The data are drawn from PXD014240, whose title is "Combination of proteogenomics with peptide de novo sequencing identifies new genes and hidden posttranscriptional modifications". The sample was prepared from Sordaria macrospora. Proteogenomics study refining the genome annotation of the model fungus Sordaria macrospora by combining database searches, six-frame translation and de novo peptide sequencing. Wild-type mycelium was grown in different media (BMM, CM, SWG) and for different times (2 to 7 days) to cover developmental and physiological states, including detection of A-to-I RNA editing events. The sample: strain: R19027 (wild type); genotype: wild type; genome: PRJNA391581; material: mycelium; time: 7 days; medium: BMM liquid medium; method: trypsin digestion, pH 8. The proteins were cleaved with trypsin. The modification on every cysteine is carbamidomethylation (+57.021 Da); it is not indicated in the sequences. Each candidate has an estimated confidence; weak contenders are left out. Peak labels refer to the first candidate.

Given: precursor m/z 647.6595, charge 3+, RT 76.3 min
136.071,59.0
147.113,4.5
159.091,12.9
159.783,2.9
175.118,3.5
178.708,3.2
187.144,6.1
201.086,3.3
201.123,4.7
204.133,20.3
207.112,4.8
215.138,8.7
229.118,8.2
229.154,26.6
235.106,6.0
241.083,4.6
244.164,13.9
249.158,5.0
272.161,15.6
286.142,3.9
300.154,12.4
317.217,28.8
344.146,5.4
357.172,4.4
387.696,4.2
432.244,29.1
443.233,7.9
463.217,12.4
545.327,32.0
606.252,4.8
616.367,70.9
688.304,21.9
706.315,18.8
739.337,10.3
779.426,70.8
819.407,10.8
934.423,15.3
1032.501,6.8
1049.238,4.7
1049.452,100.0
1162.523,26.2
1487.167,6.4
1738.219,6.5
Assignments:
m/z 147.113: y1
m/z 204.133: y2
m/z 317.217: y3
m/z 432.244: y4
m/z 545.327: y5
m/z 616.367: y6
m/z 779.426: y7
m/z 706.315: b6
m/z 819.407: b7
m/z 934.423: b8
m/z 1049.452: b9
m/z 1162.523: b10
m/z 688.304: b6-H2O
m/z 187.144: int. TL-CO
m/z 201.123: int. LD-CO
m/z 207.112: int. YA-CO
m/z 215.138: int. TL
m/z 229.118: int. LD
m/z 235.106: int. YA
m/z 300.154: int. AID
m/z 344.146: int. LDD
m/z 463.217: int. DLYA
Putative peptide: GDREFTLDDLYAIDLGK (confidence 99%)
Error: +2.0 ppm
Explained intensity: 71%
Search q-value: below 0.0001
Observed mass: 1939.957 Da